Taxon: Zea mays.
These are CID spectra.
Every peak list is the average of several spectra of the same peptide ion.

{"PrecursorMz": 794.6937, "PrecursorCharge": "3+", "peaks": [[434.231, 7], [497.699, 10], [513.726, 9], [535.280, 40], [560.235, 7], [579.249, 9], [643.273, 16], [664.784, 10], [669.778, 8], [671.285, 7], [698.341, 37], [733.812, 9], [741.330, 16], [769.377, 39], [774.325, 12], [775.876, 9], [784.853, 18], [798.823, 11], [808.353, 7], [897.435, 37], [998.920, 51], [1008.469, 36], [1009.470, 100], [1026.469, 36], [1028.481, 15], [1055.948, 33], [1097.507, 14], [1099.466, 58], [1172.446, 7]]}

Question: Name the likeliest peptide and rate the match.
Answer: ALSNPTSHSEC[Carbamidomethyl]TAEQAYTWTK, probability 0.99

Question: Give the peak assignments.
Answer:
434.23: y3
535.28: y4
643.27: b12^2
669.78: b13-H2O^2
671.29: y11-NH3^2
698.34: y5
769.38: y6
798.82: b15-NH3^2
897.44: y7
998.92: y17^2
1008.47: y8-H2O
1009.47: y8-NH3
1026.47: y8
1055.95: y18^2
1097.51: y9
1099.47: y19^2